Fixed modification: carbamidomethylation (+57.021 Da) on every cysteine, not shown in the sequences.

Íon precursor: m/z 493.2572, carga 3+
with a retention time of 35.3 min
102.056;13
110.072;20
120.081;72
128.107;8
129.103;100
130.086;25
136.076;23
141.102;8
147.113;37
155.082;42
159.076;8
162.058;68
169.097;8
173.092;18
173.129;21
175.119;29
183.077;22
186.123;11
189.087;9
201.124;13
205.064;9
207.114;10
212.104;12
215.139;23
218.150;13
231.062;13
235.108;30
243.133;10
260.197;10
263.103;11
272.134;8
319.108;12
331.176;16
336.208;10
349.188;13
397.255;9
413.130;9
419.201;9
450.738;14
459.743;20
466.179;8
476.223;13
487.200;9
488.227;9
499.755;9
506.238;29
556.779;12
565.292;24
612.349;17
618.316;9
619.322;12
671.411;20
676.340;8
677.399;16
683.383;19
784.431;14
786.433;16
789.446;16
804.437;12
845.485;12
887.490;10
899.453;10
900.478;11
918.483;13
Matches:
* LEGM[Oxidation]IEAGKLDSAK 90%
Modifications: oxidation on M4
Molecular formula: C62H108N16O23S
Precursor error: +0.3 ppm
Backbone bonds with an ion: 5 of 13
From protein: Uncharacterized protein (Esi_0256_0031, D7FTS0)
Residues whose order the peaks leave open: L1-E2, G3-I5, A7-S12
Explained peaks:
* 102.056 = imm. E
* 129.103 = y(1)-H2O
* 130.086 = y(1)-NH3
* 147.113 = y(1)
* 201.124 = y(2)-NH3
* 215.139 = a(2)
* 218.150 = y(2)
* 243.133 = b(2)
* 450.738 = y(9)-H2O²⁺
* 459.743 = y(9)²⁺
* 618.316 = y(12)²⁺
* 789.446 = y(8)
* 900.478 = y(9)-H2O
* 918.483 = y(9)
Looks chimeric with: EADDFDTANTHLK/3 at m/z 492.89, with y(2) 260.197, y(3) 397.255, y(5) 612.349, y(6) 683.383, y(7) 784.431, y(8) 899.453

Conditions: Derived from Ectocarpus siliculosus. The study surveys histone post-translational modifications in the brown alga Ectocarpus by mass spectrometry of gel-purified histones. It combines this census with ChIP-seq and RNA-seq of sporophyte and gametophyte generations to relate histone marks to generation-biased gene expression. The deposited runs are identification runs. Experimental condition: strain: Ec32; material: histones from isolated nuclei; extract: acid-extracted histones, SDS-PAGE gel band, protease digest. Digest: trypsin. Precursors were fragmented using HCD; instrument: Q Exactive HF-X.